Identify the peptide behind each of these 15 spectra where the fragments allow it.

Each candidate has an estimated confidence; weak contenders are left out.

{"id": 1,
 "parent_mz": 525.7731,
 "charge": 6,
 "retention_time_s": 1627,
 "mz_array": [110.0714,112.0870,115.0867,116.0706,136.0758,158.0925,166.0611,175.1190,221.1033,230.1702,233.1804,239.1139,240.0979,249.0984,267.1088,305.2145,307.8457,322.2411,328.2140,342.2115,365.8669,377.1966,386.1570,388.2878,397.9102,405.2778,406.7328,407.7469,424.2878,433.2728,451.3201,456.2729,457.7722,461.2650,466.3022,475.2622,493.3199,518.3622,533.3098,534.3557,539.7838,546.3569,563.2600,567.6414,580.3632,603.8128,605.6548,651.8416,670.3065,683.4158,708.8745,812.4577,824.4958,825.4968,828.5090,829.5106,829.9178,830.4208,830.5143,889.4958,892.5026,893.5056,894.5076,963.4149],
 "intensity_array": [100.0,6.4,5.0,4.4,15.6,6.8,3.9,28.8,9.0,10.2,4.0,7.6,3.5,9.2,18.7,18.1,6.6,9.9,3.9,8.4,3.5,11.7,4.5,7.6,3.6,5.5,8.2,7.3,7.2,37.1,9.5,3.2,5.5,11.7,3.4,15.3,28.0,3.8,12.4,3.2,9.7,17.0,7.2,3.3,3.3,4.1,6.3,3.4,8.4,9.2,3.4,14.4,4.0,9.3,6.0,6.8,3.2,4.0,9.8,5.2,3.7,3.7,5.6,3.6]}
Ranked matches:
#1 (tmtpro)-QIHEHEQENELREQMSGYK(tmtpro)R [99%]
Fragment annotation:
175.1190,y1 +R
457.7722,y5 2+
651.8416,y8 2+ +EQM
567.6414,y11 3+ +ELR
605.6548,y12 3+ +N
433.2728,b1 +(tmtpro)-Q
546.3569,b2 +I
683.4158,b3 +H
342.2115,b3 2+
812.4577,b4 +E
406.7328,b4 2+
475.2622,b5 2+ +H
539.7838,b6 2+ +E
603.8128,b7 2+ +Q
158.0925,y1-NH3
405.2778,a1
518.3622,a2
239.1139,int HE-CO
249.0984,int HE-H2O
267.1088,int HE
110.0714,immonium H
112.0870,immonium R-NH3
136.0758,immonium Y
305.2145,intact tag

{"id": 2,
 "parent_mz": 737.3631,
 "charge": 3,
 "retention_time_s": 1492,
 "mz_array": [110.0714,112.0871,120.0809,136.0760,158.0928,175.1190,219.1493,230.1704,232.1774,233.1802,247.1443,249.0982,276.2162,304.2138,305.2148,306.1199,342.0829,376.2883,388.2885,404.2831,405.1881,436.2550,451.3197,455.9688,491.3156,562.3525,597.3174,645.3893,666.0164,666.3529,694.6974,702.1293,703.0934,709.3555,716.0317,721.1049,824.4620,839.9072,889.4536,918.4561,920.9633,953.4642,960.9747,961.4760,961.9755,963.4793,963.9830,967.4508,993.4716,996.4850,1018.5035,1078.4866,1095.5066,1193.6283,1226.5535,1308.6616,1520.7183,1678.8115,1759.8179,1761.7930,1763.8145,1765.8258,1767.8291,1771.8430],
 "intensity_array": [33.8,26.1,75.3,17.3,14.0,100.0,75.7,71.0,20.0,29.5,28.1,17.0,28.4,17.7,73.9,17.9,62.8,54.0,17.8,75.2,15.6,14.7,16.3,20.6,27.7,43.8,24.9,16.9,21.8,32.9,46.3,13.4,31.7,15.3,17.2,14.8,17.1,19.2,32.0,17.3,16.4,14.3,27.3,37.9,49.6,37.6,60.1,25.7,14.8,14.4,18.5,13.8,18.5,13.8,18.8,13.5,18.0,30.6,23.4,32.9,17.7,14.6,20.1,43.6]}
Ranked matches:
#1 (tmtpro)-VSAM(ox)EDEM(ox)NEMK(tmtpro)R [70%]
#2 (tmtpro)-VSAM(ox)EDEMNEM(ox)K(tmtpro)R [25%]
Fragment annotation (first sequence):
175.1190,y1 +R
304.2138,y2 2+ +K(tmtpro)
404.2831,b1 +(tmtpro)-V
491.3156,b2 +S
562.3525,b3 +A
953.4642,b6 +M(ox)ED
158.0928,y1-NH3
1193.6283,y7-CH4SO
1308.6616,y8-CH4SO
645.3893,b4-CH4SO
889.4536,b6-CH4SO
1018.5035,b7-CH4SO
376.2883,a1
716.0317,prec-CH4SO 3+
112.0871,immonium R-NH3
305.2148,intact tag

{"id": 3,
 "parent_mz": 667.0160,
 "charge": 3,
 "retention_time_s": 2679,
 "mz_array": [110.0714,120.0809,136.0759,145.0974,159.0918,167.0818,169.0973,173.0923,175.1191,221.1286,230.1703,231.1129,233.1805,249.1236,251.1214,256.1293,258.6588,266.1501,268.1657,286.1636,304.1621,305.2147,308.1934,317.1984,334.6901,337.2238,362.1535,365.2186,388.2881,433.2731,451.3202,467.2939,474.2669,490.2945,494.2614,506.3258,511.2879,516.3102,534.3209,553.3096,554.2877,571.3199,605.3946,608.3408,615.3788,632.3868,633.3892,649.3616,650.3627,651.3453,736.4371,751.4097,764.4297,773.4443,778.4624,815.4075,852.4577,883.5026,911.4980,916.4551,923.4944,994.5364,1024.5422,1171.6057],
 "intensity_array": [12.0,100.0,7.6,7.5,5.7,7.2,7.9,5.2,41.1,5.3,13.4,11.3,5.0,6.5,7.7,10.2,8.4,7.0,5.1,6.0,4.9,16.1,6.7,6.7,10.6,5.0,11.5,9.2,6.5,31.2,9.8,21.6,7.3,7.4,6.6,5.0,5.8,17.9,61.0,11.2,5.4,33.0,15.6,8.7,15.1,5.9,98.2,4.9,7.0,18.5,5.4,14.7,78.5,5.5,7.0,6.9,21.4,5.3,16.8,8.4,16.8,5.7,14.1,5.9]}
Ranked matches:
#1 (tmtpro)-QTVMFTATM(ox)PPAVER [99%]
Fragment annotation:
175.1191,y1 +R
304.1621,y2 +E
474.2669,y4 +AV
571.3199,y5 +P
286.1636,y5 2+
334.6901,y6 2+ +P
815.4075,y7 +M(ox)
916.4551,y8 +T
433.2731,b1 +(tmtpro)-Q
534.3209,b2 +T
633.3892,b3 +V
764.4297,b4 +M
911.4980,b5 +F
553.3096,y5-H2O
554.2877,y5-NH3
650.3627,y6-H2O
651.3453,y6-NH3
751.4097,y7-CH4SO
852.4577,y8-CH4SO
923.4944,y9-CH4SO
1024.5422,y10-CH4SO
1171.6057,y11-CH4SO
516.3102,b2-H2O
615.3788,b3-H2O
994.5364,b6-H2O
506.3258,a2
605.3946,a3
736.4371,a4
883.5026,a5
145.0974,int TA-CO
169.0973,int PA
173.0923,int TA
221.1286,int FT-CO
231.1129,int FT-H2O
249.1236,int FT
266.1501,int PPA
268.1657,int PAV
365.2186,int PPAV
494.2614,int PPAVE
120.0809,immonium F
305.2147,intact tag

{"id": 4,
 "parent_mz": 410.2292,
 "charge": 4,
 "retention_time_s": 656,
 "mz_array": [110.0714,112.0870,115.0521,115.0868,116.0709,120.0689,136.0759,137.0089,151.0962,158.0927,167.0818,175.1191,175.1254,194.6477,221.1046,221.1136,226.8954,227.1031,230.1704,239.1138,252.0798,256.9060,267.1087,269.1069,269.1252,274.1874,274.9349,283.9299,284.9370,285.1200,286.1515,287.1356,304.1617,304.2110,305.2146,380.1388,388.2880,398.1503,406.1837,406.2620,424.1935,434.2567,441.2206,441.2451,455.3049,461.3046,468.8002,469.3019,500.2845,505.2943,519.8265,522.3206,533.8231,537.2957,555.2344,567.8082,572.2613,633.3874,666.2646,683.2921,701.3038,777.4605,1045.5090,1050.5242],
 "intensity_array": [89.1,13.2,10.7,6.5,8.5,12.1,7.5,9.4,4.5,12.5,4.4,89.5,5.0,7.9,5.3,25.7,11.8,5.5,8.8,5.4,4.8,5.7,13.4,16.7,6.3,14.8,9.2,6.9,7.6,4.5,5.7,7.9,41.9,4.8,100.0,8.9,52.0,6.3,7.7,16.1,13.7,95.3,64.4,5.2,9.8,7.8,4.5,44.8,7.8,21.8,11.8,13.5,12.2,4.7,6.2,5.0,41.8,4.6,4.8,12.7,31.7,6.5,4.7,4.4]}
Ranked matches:
#1 (tmtpro)-EAK(tmtpro)EMHER [99%]
Fragment annotation:
175.1191,y1 +R
304.1617,y2 +E
441.2206,y3 +H
221.1136,y3 2+
572.2613,y4 +M
701.3038,y5 +E
434.2567,b1 +(tmtpro)-E
505.2943,b2 +A
469.3019,b3 2+ +K(tmtpro)
533.8231,b4 2+ +E
158.0927,y1-NH3
286.1515,y2-H2O
287.1356,y2-NH3
424.1935,y3-NH3
555.2344,y4-NH3
683.2921,y5-H2O
406.2620,a1
239.1138,int HE-CO
267.1087,int HE
269.1069,int MH
380.1388,int EMH-H2O
398.1503,int EMH
633.3874,int AK(tmtpro)E
110.0714,immonium H
112.0870,immonium R-NH3
305.2146,intact tag

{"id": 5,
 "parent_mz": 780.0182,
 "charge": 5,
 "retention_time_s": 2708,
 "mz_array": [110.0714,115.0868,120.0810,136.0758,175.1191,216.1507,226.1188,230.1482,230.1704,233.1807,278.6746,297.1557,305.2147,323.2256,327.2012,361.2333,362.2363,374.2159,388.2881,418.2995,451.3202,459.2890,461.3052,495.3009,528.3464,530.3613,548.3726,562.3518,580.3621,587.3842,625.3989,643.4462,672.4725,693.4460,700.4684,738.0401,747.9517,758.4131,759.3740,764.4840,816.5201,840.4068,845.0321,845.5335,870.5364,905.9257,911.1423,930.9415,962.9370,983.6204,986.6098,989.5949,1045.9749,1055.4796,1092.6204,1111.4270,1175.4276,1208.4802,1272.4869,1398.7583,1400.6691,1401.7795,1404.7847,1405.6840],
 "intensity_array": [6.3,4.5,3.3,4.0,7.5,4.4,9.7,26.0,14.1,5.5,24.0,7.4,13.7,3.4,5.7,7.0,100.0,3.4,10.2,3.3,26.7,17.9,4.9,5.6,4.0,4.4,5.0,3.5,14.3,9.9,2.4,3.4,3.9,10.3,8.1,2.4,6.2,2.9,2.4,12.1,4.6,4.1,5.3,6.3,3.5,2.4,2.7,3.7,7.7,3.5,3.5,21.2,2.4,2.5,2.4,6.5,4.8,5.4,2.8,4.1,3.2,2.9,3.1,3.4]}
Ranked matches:
#1 (tmtpro)-GPPPPPGDENREM(ox)DDPSVGPK(tmtpro)IPQALEK(tmtpro) [90%]
Fragment annotation:
451.3202,y1 +K(tmtpro)
580.3621,y2 +E
693.4460,y3 +L
764.4840,y4 +A
989.5949,y6 +PQ
495.3009,y6 2+
816.5201,y9 2+ +PK(tmtpro)I
845.0321,y10 2+ +G
986.6098,y13 2+ +PSV
362.2363,b1 +(tmtpro)-G
459.2890,b2 +P
962.9370,b15 2+
562.3518,y2-H2O
1092.6204,y15-H2O 2+
1045.9749,b17-H2O 2+
528.3464,a3
226.1188,int PQ
297.1557,int PQA
530.3613,int PK(tmtpro)
587.3842,int GPK(tmtpro)
643.4462,int PK(tmtpro)I
700.4684,int GPK(tmtpro)I
870.5364,int PSVGPK(tmtpro)
305.2147,intact tag
845.5335,y10 2+ isotope

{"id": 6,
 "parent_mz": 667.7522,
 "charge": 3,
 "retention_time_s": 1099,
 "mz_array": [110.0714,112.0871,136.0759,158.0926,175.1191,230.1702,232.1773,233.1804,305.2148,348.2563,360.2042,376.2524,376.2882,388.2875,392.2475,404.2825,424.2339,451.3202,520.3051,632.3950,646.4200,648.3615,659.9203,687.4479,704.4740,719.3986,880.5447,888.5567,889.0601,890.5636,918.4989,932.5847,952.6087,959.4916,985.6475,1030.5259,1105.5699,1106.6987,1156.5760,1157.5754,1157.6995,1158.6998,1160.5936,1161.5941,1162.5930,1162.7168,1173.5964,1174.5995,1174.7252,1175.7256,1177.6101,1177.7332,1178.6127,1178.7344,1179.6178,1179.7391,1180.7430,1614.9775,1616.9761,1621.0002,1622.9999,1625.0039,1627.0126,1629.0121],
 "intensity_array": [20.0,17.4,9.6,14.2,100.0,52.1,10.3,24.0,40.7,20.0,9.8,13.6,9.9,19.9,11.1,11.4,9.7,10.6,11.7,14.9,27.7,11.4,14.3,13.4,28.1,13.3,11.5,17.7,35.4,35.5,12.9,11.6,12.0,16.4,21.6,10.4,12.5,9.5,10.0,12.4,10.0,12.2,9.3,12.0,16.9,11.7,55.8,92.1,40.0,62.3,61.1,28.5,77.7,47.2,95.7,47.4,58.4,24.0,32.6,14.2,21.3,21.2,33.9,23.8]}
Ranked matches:
#1 (tmtpro)-SQK(tmtpro)PVM(ox)VK(tmtpro)R [90%]
Fragment annotation:
175.1191,y1 +R
392.2475,b1 +(tmtpro)-S
520.3051,b2 +Q
952.6087,b3 +K(tmtpro)
158.0926,y1-NH3
985.6475,y6-CH4SO
646.4200,prec-CH4SO 3+
112.0871,immonium R-NH3
305.2148,intact tag

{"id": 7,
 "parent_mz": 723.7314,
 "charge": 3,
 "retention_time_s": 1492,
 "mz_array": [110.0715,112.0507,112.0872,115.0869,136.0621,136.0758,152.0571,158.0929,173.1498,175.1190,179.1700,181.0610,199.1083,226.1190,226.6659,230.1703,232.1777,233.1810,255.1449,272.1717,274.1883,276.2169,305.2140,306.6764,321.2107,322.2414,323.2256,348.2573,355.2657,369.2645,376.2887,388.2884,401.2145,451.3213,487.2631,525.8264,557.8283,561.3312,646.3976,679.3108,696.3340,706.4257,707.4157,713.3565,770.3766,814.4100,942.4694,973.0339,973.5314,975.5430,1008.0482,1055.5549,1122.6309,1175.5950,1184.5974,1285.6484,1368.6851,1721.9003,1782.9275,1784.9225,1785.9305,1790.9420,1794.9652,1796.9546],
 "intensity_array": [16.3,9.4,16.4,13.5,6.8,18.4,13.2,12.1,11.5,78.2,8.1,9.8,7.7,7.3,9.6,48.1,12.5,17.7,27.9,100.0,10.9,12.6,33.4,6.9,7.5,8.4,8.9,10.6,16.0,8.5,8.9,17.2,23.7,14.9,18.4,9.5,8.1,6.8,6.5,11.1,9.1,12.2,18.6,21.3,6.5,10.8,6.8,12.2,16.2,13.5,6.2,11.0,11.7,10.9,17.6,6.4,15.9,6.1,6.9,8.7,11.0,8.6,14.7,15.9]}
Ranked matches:
#1 (tmtpro)-K(tmtpro)M(ox)TEIQTPENTPR [99%]
Fragment annotation:
175.1190,y1 +R
272.1717,y2 +P
487.2631,y4 +NT
713.3565,y6 +PE
814.4100,y7 +T
942.4694,y8 +Q
1055.5549,y9 +I
1184.5974,y10 +E
1285.6484,y11 +T
369.2645,b1 2+ +(tmtpro)-K(tmtpro)
557.8283,b4 2+ +M(ox)TE
158.0929,y1-NH3
255.1449,y2-NH3
696.3340,y6-NH3
1368.6851,y12-CH4SO
112.0872,immonium R-NH3
305.2140,intact tag

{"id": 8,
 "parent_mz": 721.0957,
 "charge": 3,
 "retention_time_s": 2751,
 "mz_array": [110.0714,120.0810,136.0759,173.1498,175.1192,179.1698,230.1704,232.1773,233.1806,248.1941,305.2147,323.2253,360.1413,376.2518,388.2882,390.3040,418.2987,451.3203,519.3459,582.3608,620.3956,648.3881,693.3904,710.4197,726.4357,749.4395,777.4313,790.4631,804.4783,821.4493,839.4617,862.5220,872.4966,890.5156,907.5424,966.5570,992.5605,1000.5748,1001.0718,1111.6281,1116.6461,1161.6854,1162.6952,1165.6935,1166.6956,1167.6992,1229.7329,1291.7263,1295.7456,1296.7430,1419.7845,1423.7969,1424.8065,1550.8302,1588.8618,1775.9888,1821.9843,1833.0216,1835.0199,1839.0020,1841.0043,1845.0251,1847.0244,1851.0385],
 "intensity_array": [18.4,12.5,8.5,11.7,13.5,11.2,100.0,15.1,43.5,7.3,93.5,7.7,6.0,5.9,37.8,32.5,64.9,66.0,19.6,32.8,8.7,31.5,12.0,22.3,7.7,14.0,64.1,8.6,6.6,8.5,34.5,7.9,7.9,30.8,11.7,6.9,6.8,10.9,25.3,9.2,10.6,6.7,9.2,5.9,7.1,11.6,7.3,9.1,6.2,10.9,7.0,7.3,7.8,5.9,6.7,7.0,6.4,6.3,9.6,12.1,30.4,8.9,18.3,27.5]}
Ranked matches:
#1 (tmtpro)-LTEELK(tmtpro)EQMK(tmtpro) [99%]
Fragment annotation:
451.3203,y1 +K(tmtpro)
582.3608,y2 +M
710.4197,y3 +Q
839.4617,y4 +E
872.4966,y9 2+
418.2987,b1 +(tmtpro)-L
519.3459,b2 +T
648.3881,b3 +E
777.4313,b4 +E
890.5156,b5 +L
726.4357,b7 2+ +K(tmtpro)E
790.4631,b8 2+ +Q
693.3904,y3-NH3
821.4493,y4-H2O
390.3040,a1
620.3956,a3
749.4395,a4
862.5220,a5
360.1413,int TEE
804.4783,int EELK(tmtpro)
305.2147,intact tag

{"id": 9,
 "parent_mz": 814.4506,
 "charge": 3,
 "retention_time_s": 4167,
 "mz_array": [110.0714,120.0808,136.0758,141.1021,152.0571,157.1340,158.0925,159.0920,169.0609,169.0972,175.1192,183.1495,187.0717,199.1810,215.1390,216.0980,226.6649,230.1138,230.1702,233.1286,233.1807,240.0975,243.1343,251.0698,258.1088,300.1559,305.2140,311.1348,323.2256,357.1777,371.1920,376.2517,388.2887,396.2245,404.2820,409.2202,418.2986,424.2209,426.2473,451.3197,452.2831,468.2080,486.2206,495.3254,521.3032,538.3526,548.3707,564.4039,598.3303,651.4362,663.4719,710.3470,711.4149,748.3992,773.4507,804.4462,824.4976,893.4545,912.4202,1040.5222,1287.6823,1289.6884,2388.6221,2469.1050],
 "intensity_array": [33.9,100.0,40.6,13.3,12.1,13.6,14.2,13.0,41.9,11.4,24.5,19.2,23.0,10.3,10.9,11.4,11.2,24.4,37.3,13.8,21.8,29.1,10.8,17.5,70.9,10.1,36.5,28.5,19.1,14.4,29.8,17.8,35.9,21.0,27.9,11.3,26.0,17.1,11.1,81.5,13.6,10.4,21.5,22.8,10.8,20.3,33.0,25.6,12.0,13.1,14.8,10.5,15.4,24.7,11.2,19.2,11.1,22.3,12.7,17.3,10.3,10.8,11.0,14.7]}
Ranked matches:
#1 (ac)-SGALDVLQM(ox)K(tmtpro)EEDVLK(tmtpro) [90%]
Fragment annotation:
451.3197,y1 +K(tmtpro)
564.4039,y2 +L
663.4719,y3 +V
187.0717,b2 +(ac)-SG
258.1088,b3 +A
371.1920,b4 +L
486.2206,b5 +D
169.0609,b2-H2O
240.0975,b3-H2O
468.2080,b5-H2O
230.1138,a3
300.1559,int ALD
357.1777,int GALD
305.2140,intact tag

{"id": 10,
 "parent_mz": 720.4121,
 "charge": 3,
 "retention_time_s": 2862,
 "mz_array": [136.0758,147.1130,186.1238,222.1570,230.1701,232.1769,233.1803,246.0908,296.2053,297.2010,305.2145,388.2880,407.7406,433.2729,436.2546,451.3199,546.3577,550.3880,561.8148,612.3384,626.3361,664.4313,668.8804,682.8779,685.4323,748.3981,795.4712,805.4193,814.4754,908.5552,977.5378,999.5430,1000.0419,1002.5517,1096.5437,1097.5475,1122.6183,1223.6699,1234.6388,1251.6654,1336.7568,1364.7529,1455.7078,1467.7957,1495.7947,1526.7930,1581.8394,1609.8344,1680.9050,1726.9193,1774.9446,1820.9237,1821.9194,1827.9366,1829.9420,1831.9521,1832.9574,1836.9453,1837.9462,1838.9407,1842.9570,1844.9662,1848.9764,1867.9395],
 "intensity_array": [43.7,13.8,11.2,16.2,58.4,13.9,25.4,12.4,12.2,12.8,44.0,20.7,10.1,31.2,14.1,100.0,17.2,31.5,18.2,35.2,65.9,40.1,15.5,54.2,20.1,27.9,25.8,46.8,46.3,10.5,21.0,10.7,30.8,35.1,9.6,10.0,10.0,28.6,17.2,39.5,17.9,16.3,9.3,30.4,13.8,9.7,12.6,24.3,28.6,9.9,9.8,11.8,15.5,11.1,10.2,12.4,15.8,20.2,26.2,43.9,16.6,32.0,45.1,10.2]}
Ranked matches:
#1 (tmtpro)-QLREYQELMNVK(tmtpro) [99%]
Fragment annotation:
451.3199,y1 +K(tmtpro)
550.3880,y2 +V
664.4313,y3 +N
795.4712,y4 +M
908.5552,y5 +L
433.2729,b1 +(tmtpro)-Q
546.3577,b2 +L
1122.6183,b6
561.8148,b6 2+
1251.6654,b7 +E
626.3361,b7 2+
1364.7529,b8 +L
682.8779,b8 2+
1495.7947,b9 +M
748.3981,b9 2+
1609.8344,b10 +N
805.4193,b10 2+
685.4323,b3-NH3
814.4754,b4-NH3
407.7406,b4-NH3 2+
977.5378,b5-NH3
1234.6388,b7-NH3
1223.6699,a7
1336.7568,a8
1467.7957,a9
1581.8394,a10
246.0908,int MN
136.0758,immonium Y
305.2145,intact tag

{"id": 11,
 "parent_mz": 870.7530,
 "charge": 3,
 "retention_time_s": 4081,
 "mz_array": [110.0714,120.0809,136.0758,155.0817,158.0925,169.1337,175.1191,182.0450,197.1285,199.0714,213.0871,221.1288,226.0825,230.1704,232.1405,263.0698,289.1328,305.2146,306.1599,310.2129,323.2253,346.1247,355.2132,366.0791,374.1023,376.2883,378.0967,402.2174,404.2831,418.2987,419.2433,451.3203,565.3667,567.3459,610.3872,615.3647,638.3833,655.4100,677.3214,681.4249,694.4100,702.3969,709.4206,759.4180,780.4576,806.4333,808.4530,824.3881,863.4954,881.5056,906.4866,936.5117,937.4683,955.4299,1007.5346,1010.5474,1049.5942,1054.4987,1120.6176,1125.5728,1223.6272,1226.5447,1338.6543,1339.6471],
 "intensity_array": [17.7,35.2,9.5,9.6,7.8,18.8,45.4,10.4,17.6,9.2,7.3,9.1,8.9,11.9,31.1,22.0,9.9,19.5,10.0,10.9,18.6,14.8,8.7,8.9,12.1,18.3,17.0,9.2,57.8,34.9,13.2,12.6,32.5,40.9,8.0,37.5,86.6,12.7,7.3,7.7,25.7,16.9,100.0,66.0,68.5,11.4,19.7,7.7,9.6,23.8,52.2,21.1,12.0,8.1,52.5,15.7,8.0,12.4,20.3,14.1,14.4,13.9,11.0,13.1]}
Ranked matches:
#1 (tmtpro)-VYAAATEDM(ox)DCLTFGSPVLMR [99%]
Fragment annotation:
175.1191,y1 +R
306.1599,y2 +M
419.2433,y3 +L
615.3647,y5 +PV
702.3969,y6 +S
759.4180,y7 +G
906.4866,y8 +F
1007.5346,y9 +T
1120.6176,y10 +L
1223.6272,y11 +C
1338.6543,y12 +D
404.2831,b1 +(tmtpro)-V
567.3459,b2 +Y
638.3833,b3 +A
709.4206,b4 +A
780.4576,b5 +A
881.5056,b6 +T
1010.5474,b7 +E
1125.5728,b8 +D
158.0925,y1-NH3
289.1328,y2-NH3
402.2174,y3-NH3
863.4954,b6-H2O
376.2883,a1
610.3872,a3
681.4249,a4
169.1337,int PV-CO
197.1285,int PV
263.0698,int DM(ox)
310.2129,int PVL
346.1247,int TED
366.0791,int M(ox)DC
378.0967,int DM(ox)D
120.0809,immonium F
136.0758,immonium Y
305.2146,intact tag
1339.6471,y12 isotope

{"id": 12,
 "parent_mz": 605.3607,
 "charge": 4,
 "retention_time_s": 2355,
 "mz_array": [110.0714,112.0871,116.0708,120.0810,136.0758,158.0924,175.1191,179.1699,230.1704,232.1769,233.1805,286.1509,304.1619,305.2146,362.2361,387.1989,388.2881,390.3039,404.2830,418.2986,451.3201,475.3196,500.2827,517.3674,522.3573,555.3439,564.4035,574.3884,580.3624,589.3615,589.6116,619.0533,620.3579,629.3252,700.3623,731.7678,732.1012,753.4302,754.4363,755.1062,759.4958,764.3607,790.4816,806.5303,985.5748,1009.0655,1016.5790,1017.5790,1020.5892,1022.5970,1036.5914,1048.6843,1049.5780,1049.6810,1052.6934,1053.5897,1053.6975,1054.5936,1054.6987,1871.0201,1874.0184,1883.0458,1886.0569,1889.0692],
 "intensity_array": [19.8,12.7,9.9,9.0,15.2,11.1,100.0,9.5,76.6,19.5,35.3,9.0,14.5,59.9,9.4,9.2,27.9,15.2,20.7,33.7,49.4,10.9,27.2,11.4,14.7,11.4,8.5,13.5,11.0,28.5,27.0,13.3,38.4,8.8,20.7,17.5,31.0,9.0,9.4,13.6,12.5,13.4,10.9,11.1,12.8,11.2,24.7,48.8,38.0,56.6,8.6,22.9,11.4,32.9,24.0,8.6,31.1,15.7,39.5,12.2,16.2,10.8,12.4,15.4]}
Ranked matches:
#1 (tmtpro)-LSDK(tmtpro)GLK(tmtpro)AELM(ox)ER [99%]
Fragment annotation:
175.1191,y1 +R
304.1619,y2 +E
764.3607,y6
418.2986,b1 +(tmtpro)-L
620.3579,b3 +SD
555.3439,b5 2+ +K(tmtpro)G
619.0533,b9 3+
158.0924,y1-NH3
286.1509,y2-H2O
387.1989,y3-CH4SO
500.2827,y4-CH4SO
629.3252,y5-CH4SO
700.3623,y6-CH4SO
390.3039,a1
589.3615,prec-CH4SO 4+
112.0871,immonium R-NH3
305.2146,intact tag
589.6116,prec-CH4SO 4+ isotope

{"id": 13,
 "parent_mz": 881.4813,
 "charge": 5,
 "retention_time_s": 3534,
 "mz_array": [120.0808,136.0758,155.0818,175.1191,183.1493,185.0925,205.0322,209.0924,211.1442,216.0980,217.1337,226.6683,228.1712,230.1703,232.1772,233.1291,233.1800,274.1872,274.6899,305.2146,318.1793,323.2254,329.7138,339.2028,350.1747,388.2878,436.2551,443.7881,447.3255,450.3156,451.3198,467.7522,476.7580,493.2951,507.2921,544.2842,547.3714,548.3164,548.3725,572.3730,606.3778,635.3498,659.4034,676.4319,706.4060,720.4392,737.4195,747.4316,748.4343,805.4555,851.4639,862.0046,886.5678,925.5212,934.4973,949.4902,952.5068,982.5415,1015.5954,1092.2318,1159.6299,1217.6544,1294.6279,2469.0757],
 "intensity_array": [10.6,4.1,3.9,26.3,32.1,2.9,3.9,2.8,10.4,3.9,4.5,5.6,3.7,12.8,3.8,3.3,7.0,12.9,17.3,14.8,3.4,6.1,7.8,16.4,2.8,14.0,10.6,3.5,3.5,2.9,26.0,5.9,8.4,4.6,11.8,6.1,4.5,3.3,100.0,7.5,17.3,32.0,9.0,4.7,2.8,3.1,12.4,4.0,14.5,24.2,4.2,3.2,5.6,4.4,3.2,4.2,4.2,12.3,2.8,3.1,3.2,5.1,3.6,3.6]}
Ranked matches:
#1 (tmtpro)-MAQLGPISDAK(tmtpro)ENPYGEDDNK(tmtpro)SPFPLQPK(tmtpro) [90%]
Fragment annotation:
451.3198,y1 +K(tmtpro)
548.3725,y2 +P
274.6899,y2 2+
676.4319,y3 +Q
886.5678,y5 +PL
443.7881,y5 2+
436.2551,b1 +(tmtpro)-M
507.2921,b2 +A
635.3498,b3 +Q
748.4343,b4 +L
805.4555,b5 +G
1015.5954,b7 +PI
1217.6544,b9 +SD
925.5212,b12 2+ +AK(tmtpro)E
982.5415,b13 2+ +N
659.4034,y3-NH3
720.4392,a4
155.0818,int GP
183.1493,int PI-CO
185.0925,int SP
211.1442,int PI
339.2028,int PLQ
706.4060,int SDAK(tmtpro)
747.4316,int AK(tmtpro)EN
120.0808,immonium F
136.0758,immonium Y
305.2146,intact tag

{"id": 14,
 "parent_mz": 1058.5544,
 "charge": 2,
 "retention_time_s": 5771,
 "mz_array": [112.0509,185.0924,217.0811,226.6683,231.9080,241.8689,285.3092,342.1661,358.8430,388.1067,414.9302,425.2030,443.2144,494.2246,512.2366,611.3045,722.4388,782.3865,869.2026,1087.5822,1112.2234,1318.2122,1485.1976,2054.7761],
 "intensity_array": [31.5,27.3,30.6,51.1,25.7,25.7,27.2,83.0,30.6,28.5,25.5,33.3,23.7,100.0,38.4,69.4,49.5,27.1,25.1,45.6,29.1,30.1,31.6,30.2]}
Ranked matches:
#1 (ac)-ADLTSVLTSVMFSPSSK(tmtpro) [90%]
Fragment annotation:
722.4388,y4
1087.5822,y7 +MFS
342.1661,b3 +(ac)-ADL
443.2144,b4 +T
425.2030,b4-H2O
512.2366,b5-H2O
611.3045,b6-H2O

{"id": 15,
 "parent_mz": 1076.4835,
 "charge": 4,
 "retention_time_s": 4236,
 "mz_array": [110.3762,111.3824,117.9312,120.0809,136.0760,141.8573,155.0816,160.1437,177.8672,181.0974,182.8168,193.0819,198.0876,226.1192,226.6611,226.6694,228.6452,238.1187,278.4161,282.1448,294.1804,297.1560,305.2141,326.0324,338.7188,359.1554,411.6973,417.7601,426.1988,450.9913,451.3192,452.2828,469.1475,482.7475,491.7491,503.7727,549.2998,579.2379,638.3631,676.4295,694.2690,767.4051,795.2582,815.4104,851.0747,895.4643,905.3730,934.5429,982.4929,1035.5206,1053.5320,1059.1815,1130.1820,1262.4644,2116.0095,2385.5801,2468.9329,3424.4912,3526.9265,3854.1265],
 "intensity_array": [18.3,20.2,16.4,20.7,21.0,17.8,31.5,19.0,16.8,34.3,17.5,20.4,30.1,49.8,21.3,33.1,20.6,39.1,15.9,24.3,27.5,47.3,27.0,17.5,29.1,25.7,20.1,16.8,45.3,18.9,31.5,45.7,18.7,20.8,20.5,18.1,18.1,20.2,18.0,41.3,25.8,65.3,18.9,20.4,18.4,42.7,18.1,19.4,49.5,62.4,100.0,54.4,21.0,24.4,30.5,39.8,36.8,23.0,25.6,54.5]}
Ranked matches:
#1 (tmtpro)-FWEQSAPTGPPVSTPGPPDDDEEEGAPTTPQAEGAMESS [60%]
Fragment annotation:
193.0819,y2 +SS
452.2828,b1 +(tmtpro)-F
638.3631,b2 +W
767.4051,b3 +E
895.4643,b4 +Q
982.4929,b5 +S
1053.5320,b6 +A
1035.5206,b6-H2O
226.1192,int GAP
294.1804,int PPV
297.1560,int PQA
426.1988,int PQAE
549.2998,int PTGPPV
579.2379,int PGPPDD
120.0809,immonium F
305.2141,intact tag

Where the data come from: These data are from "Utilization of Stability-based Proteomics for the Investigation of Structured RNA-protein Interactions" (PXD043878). The origin of the sample is Homo sapiens. Sample details: strain: LNCaP; material: nuclear lysate. Enzyme: trypsin. Mass spectrometer Orbitrap Exploris 480, fragmentation HCD.